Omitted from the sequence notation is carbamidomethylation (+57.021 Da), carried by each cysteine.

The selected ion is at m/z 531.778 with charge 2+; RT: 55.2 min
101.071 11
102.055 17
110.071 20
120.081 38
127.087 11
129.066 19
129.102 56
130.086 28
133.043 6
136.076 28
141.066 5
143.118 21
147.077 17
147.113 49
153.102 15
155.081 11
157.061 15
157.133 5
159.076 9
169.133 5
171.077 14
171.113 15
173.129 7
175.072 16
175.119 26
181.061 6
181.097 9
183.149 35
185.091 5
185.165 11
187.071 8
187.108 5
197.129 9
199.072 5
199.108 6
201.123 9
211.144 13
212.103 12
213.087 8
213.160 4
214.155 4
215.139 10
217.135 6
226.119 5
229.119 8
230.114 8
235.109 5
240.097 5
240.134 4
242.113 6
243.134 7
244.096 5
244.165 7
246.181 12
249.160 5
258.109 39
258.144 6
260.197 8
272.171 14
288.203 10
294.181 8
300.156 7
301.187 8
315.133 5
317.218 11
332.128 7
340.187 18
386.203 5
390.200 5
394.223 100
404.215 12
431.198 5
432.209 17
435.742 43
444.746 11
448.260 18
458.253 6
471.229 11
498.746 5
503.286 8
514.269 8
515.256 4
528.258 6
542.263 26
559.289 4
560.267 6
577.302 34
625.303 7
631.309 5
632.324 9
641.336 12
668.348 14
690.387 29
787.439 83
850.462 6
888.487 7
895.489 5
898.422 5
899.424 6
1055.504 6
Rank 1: SSTPIEMAVK
ID confidence: secure
PTMs: none; Formula: C45H79N11O16S; Monoisotopic mass: 1061.5427 Da; Matched intensity: 49%; Bond coverage: 8 of 9; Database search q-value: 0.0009; Precursor neutral mass: 1061.541 Da
What each peak is: 394.223 [y7++], 787.439 [y7+], 129.102 [y1-H2O+], 147.113 [y1+], 435.742 [y8-H2O++], 258.109 [b3-H2O+], 577.302 [y5+], 690.387 [y6+], 130.086 [y1-NH3+], 542.263 [int(PIEMA)], 340.187 [int(PIE)], 448.260 [y4+], 147.077 [a2+], 102.055 [imm. E], 175.072 [b2+], 157.061 [b2-H2O+], 246.181 [y2+], 641.336 [int(PIEMAV)], 471.229 [int(PIEM)], 317.218 [y3+], 444.746 [y8++], 888.487 [y8+], 332.128 [int(EMA)], 431.198 [int(EMAV)], 559.289 [y5-H2O+]

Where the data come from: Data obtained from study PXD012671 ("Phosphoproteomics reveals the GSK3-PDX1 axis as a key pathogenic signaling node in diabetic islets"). The study's record names Homo sapiens and Mus musculus. Sample details: material: pancreatic islets. Proteins were cut into peptides with trypsin. Acquisition details: instrument Q Exactive, fragmentation HCD.